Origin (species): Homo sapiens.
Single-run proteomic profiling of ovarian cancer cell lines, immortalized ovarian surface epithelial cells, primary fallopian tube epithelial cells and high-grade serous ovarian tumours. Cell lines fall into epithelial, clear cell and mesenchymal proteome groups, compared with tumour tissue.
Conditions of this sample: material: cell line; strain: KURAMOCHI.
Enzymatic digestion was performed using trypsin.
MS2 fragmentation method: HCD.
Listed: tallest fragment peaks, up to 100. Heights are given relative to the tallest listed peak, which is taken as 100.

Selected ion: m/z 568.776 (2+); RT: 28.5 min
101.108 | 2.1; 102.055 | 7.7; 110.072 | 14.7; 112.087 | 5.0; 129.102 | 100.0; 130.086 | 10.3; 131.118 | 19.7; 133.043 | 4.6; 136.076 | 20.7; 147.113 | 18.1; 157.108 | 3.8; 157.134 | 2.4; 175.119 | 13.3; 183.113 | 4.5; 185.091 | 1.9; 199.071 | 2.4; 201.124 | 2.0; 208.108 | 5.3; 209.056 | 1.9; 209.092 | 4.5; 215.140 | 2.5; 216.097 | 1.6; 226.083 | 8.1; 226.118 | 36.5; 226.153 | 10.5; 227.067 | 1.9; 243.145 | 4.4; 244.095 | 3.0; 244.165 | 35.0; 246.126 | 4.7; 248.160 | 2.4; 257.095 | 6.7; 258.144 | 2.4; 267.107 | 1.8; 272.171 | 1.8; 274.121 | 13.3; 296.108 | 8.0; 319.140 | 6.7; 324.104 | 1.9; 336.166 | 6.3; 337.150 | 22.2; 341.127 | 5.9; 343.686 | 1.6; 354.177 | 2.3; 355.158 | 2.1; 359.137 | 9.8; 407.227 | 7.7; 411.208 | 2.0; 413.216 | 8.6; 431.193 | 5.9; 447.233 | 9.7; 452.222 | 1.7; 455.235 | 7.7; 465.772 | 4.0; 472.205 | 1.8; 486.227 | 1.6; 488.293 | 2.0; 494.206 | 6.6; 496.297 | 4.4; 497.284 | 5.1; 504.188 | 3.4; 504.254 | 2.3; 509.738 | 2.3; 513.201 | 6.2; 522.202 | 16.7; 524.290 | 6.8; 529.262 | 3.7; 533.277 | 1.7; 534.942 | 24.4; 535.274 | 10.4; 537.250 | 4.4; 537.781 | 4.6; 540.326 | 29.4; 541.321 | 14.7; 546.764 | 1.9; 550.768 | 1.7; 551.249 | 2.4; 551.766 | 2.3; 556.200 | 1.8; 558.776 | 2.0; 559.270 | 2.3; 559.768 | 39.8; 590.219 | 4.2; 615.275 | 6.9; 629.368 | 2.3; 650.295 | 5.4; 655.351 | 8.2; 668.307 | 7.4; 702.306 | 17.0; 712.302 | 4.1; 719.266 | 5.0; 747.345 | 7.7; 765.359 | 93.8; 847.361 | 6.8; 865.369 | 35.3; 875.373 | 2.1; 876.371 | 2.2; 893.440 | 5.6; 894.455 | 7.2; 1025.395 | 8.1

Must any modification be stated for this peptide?
Yes, it bears carbamidomethylation on C6.

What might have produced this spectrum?
ENKPTC(+57.02)YPK [very high]

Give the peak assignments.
{"147.113": "y1", "244.165": "y2", "407.227": "y3", "668.307": "y5", "765.359": "y6", "447.233": "y7^2", "504.254": "y8^2", "244.095": "b2", "129.102": "y1-H2O", "130.086": "y1-NH3", "226.153": "y2-H2O", "650.295": "y5-H2O", "747.345": "y6-H2O", "226.083": "b2-H2O", "227.067": "b2-NH3", "354.177": "b3-H2O", "355.158": "b3-NH3", "226.118": "b4-H2O^2", "712.302": "b6-H2O", "875.373": "b7-H2O", "102.055": "a1", "216.097": "a2", "559.768": "prec-H2O^2", "341.127": "int. PTC(+57.02)-H2O", "359.137": "int. PTC(+57.02)", "522.202": "int. PTC(+57.02)Y", "101.108": "immonium K", "133.043": "immonium C(cam)", "136.076": "immonium Y", "876.371": "b7-H2O isotope"}

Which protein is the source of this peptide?
Ubiquitin carboxyl-terminal hydrolase 8 (USP8, P40818), residues 743 to 751.

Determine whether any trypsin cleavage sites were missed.
None were missed.

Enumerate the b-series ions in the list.
b2.

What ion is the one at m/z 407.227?
m/z 407.227 = y3; the last 3 residues (YPK), charge 1+.